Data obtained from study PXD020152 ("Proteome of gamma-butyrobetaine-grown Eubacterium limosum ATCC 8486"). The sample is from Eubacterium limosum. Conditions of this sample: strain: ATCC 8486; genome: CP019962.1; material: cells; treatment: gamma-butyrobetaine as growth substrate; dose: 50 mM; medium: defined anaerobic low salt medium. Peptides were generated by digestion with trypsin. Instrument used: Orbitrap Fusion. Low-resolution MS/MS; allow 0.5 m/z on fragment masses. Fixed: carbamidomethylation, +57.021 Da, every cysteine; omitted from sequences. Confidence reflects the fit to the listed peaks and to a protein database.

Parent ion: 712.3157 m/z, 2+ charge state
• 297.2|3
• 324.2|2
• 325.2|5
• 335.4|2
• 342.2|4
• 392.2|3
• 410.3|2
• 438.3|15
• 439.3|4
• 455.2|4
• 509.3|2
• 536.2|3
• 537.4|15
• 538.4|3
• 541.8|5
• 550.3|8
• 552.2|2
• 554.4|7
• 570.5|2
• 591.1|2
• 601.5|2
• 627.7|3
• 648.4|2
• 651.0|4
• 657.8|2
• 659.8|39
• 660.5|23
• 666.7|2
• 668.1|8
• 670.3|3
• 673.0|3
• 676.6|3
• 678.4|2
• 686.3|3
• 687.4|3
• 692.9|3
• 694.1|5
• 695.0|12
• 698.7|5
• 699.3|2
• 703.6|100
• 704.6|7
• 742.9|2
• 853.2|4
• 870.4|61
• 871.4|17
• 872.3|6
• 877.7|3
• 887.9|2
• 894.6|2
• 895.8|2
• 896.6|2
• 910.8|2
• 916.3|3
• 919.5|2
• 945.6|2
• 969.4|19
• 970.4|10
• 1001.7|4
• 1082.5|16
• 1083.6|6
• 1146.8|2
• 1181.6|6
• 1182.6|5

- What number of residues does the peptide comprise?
  Its length is 12 residues.

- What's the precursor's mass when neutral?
  1422.617 Da. Working: subtract the proton mass 1.00728 from the m/z, then multiply by 2.

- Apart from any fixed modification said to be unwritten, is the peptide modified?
  None to report.

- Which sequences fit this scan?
  QNVLVCCGTGCR (confidence 99%)

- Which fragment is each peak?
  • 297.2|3 [?]
• 324.2|2 [b3-H2O]
• 325.2|5 [b3-NH3]
• 335.4|2 [?]
• 342.2|4 [b3]
• 392.2|3 [y3]
• 410.3|2 [?]
• 438.3|15 [b4-NH3]
• 439.3|4 [b4-NH3 M+1]
• 455.2|4 [?]
• 509.3|2 [?]
• 536.2|3 [?]
• 537.4|15 [b5-NH3]
• 538.4|3 [b5-NH3 M+1]
• 541.8|5 [y9 2+]
• 550.3|8 [y5]
• 552.2|2 [?]
• 554.4|7 [b5]
• 570.5|2 [?]
• 591.1|2 [?]
• 601.5|2 [?]
• 627.7|3 [?]
• 648.4|2 [?]
• 651.0|4 [?]
• 657.8|2 [?]
• 659.8|39 [?]
• 660.5|23 [?]
• 666.7|2 [?]
• 668.1|8 [?]
• 670.3|3 [?]
• 673.0|3 [?]
• 676.6|3 [?]
• 678.4|2 [?]
• 686.3|3 [?]
• 687.4|3 [?]
• 692.9|3 [?]
• 694.1|5 [?]
• 695.0|12 [?]
• 698.7|5 [?]
• 699.3|2 [?]
• 703.6|100 [parent-H2O 2+]
• 704.6|7 [?]
• 742.9|2 [?]
• 853.2|4 [?]
• 870.4|61 [y7]
• 871.4|17 [y7 M+1]
• 872.3|6 [?]
• 877.7|3 [?]
• 887.9|2 [?]
• 894.6|2 [?]
• 895.8|2 [?]
• 896.6|2 [?]
• 910.8|2 [?]
• 916.3|3 [?]
• 919.5|2 [?]
• 945.6|2 [?]
• 969.4|19 [y8]
• 970.4|10 [y8 M+1]
• 1001.7|4 [?]
• 1082.5|16 [y9]
• 1083.6|6 [y9 M+1]
• 1146.8|2 [?]
• 1181.6|6 [y10]
• 1182.6|5 [y10 M+1]

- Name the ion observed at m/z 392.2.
  The ion y3 accounts for m/z 392.2: the last 3 residues (GCR), charge 1+.

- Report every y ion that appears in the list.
  y3, y5, y7, y8, y9 and y10.

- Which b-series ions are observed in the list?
  b3 and b5.

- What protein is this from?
  NADH dehydrogenase (B2M23_16040, A0AAC9W4I4), residues 3 to 14; the same sequence is also encoded elsewhere (other genes: 2).